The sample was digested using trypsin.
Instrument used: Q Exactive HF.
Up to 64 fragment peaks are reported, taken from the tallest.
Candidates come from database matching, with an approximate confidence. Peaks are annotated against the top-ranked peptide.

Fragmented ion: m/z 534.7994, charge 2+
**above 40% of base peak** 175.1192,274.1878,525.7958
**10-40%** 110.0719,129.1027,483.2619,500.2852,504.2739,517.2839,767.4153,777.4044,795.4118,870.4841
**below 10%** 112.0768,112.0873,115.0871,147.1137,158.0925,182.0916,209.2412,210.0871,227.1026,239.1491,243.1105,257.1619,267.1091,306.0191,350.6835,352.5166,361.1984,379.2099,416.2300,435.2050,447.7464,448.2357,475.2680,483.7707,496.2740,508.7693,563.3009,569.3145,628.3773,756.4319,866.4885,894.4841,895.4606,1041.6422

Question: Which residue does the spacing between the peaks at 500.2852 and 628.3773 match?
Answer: Gap: 128.0921 | Match: lysine (K) | Residue mass: 128.0950

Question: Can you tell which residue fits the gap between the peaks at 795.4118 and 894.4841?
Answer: The interval measures 99.0723 and matches valine (V), residue mass 99.0684.

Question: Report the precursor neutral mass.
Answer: Computed: 1067.584 Da. Method: (m/z − 1.00728) × 2.

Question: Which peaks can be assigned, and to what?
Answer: 175.1192 y1; 274.1878 y2; 500.2852 y4; 628.3773 y5; 756.4319 y6; 870.4841 y7; 569.3145 b4; 795.4118 b6; 894.4841 b7; 447.7464 b7²⁺; 158.0925 y1-NH3; 257.1619 y2-NH3; 483.2619 y4-NH3; 777.4044 b6-H2O; 767.4153 a6; 866.4885 a7; 525.7958 prec-H2O²⁺; 227.1026 internal PE; 243.1105 internal NQ; 112.0873 imm(R-NH3)

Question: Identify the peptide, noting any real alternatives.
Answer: [Acetyl]-RNQKPEVR
Chance of being right: 0.85
Other possibilities: -

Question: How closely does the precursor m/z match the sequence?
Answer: The m/z should be 534.7991 in theory, so the error is +0.6 ppm.